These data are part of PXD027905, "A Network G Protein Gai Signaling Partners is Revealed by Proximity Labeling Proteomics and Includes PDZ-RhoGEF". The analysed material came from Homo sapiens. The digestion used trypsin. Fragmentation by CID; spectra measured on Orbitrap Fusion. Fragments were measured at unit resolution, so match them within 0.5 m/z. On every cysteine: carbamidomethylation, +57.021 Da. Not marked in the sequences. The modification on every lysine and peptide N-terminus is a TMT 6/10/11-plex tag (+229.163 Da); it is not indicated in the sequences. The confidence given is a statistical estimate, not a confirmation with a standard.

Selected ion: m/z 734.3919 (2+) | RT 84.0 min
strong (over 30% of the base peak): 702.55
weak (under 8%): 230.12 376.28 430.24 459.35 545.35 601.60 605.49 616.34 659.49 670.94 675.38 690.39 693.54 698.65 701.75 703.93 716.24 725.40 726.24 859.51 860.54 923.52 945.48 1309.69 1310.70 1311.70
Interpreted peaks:
376.28  y1 +K
923.52  y6
430.24  b2 +AE
545.35  b3 +D
616.34  b4 +A
945.48  b7 +LSE
725.40  p-H2O²⁺
Peptide matches:
1. AEDALSEM[Oxidation]K (90%)
Modifications: oxidation on M8; Monoisotopic mass: 1466.7692 Da; Precursor error: +0.0 ppm; Explained intensity: 15%; Protein: Ankycorbin (RAI14, Q9P0K7); Species: Homo sapiens; Observed mass: 1466.769 Da; Residues the ladder does not order: A1-E2, L5-E7